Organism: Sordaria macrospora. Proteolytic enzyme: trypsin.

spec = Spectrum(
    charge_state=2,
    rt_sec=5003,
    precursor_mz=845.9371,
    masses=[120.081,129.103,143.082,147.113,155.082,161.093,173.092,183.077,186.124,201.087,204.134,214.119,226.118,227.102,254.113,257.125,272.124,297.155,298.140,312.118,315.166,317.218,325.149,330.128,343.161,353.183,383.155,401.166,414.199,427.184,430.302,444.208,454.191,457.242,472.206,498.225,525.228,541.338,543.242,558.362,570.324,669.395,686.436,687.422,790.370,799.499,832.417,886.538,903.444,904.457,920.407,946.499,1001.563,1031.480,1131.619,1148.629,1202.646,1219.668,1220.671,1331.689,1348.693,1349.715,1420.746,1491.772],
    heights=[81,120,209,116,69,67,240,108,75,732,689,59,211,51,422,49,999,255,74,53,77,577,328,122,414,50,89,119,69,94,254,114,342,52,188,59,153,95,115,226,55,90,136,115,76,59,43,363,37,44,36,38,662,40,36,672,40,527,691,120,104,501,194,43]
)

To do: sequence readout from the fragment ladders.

With a charge of 2+, the precursor at m/z 845.9371 amounts to 1689.860 Da as a neutral molecule.

In the y series, reading runs from the C-terminus and begins at water plus a proton (19.018):
y1 147.113: +128.095 = K
y2 204.134: +57.021 = G
y3 317.218: +113.084 = L/I
y4 430.302: +113.084 = L/I
y5 558.362: +128.060 = Q
y7 799.499: +241.137 = possibly L/I + Q (order not shown)
y8 886.538: +87.039 = S
y9 1001.563: +115.025 = D
y10 1148.629: +147.066 = F
y11 1219.668: +71.039 = A
What remains between the final y ion and the whole peptide (MH+)? 471.20 = a gap (residues unknown)

b-ion series, N-terminus onward, starting at 1.007 (a proton):
b2 201.087: +200.080 = possibly A + E (order not shown)
b3 272.124: +71.037 = A
b4 343.161: +71.037 = A
b5 472.206: +129.045 = E
b6 543.242: +71.036 = A

Putting the steps together: [200.080]AAEAFDS[241.137]QLLGK. This is not a full sequence. Any L could be I.

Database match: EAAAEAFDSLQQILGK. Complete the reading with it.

The gap of 200.080 is EA, calculated 200.080.
The gap of 241.137 is LQ, calculated 241.143.
The peptide's calculated mass is 1689.857 Da.

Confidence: near certain
Ions assigned: 120.081 [imm. F]; 129.103 [y1-H2O]; 143.082 [AA internal]; 147.113 [y1]; 173.092 [a2]; 183.077 [b2-H2O]; 186.124 [y2-H2O]; 201.087 [b2]; 204.134 [y2]; 214.119 [AAA internal]; 254.113 [b3-H2O]; 257.125 [QQ internal]; 272.124 [b3]; 315.166 [a4]; 317.218 [y3]; 325.149 [b4-H2O]; 343.161 [b4]; 430.302 [y4]; 444.208 [a5]; 454.191 [b5-H2O]; 457.242 [SLQQ internal]; 472.206 [b5]; 525.228 [b6-H2O]; 541.338 [y5-NH3]; 543.242 [b6]; 558.362 [y5]; 669.395 [y6-NH3]; 799.499 [y7]; 886.538 [y8]; 1001.563 [y9]; 1148.629 [y10]; 1202.646 [y11-NH3]; 1219.668 [y11]; 1220.671 [y11 iso1]; 1331.689 [y12-NH3]